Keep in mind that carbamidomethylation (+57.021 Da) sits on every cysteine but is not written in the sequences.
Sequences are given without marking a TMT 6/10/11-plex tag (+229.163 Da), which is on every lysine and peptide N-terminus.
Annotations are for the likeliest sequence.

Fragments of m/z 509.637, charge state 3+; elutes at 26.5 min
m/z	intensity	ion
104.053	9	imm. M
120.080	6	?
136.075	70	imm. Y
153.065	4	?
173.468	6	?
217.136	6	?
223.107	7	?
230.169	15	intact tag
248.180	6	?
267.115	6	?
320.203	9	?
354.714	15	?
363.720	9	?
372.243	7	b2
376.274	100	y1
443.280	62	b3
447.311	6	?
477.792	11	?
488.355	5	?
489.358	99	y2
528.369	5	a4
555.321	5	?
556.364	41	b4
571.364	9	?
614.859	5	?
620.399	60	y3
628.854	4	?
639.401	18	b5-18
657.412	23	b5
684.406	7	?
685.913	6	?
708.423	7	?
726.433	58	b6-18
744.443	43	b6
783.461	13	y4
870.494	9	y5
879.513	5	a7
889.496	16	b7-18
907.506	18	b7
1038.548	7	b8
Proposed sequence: AAAITSYMIK [99%]
PTMs: only the fixed ones
Chemical formula: C64[13C]8H121N13[15N]2O18S
Calculated monoisotopic mass: 1525.8944 Da
Intensity explained: 83%
From protein: Protein disulfide-isomerase (CTHT_0067360, G0SGS2)
Location: 115-124
Observed mass: 1525.889 Da
Order not shown by the fragments: A1-A2

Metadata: This one is from Thermochaetoides thermophila. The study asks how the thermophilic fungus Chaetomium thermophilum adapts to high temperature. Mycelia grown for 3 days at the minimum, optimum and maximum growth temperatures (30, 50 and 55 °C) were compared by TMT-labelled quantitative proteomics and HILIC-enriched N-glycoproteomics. Recorded for this sample: strain: CGMCC 3.17990; material: mycelium; medium: CCM medium; time: 3 days growth; temperature: 30, 50 and 55 °C mixed in one TMT set; fraction: 11. Proteolysis: trypsin. Fragment spectra were generated by HCD and measured on Q Exactive Plus.